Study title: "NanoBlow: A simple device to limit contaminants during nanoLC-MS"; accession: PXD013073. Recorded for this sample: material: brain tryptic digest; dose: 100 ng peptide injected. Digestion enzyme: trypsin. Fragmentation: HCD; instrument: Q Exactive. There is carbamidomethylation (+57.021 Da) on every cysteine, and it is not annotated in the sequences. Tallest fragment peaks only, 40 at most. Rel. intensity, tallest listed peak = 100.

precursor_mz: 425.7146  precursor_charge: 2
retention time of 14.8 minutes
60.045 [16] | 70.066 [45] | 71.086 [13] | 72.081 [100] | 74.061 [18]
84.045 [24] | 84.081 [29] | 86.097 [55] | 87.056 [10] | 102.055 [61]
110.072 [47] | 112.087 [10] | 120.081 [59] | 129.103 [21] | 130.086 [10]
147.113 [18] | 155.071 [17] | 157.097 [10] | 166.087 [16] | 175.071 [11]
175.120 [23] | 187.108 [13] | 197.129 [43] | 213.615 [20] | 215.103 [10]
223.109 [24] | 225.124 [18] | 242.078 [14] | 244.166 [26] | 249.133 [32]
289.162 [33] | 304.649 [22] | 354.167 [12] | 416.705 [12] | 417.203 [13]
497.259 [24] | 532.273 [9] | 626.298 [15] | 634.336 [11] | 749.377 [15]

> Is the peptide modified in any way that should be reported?
Yes. The peptide carries the following: cyclisation to pyroglutamate on the N-terminus.

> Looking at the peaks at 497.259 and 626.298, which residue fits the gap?
The residue mass of glutamate (E) is 129.043, which matches the gap of 129.039.

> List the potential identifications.
(pyro)-QLEAHNR
Match probability: 0.95

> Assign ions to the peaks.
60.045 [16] n/a | 70.066 [45] n/a | 71.086 [13] n/a | 72.081 [100] n/a | 74.061 [18] n/a
84.045 [24] a1+ | 84.081 [29] n/a | 86.097 [55] imm. L/I | 87.056 [10] imm. N | 102.055 [61] imm. E
110.072 [47] imm. H | 112.087 [10] imm. R-NH3 | 120.081 [59] n/a | 129.103 [21] n/a | 130.086 [10] n/a
147.113 [18] n/a | 155.071 [17] n/a | 157.097 [10] n/a | 166.087 [16] n/a | 175.071 [11] n/a
175.120 [23] y1+ | 187.108 [13] n/a | 197.129 [43] a2+ | 213.615 [20] n/a | 215.103 [10] n/a
223.109 [24] n/a | 225.124 [18] b2+ | 242.078 [14] n/a | 244.166 [26] n/a | 249.133 [32] y4++
289.162 [33] y2+ | 304.649 [22] y5-H2O++ | 354.167 [12] b3+ | 416.705 [12] p-H2O++ | 417.203 [13] p-NH3++
497.259 [24] y4+ | 532.273 [9] n/a | 626.298 [15] y5+ | 634.336 [11] n/a | 749.377 [15] n/a

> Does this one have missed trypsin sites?
None were missed.

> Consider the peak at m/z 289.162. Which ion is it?
The peak at m/z 289.162 is the ion y2+, which here means the last 2 residues (NR), charge 1+.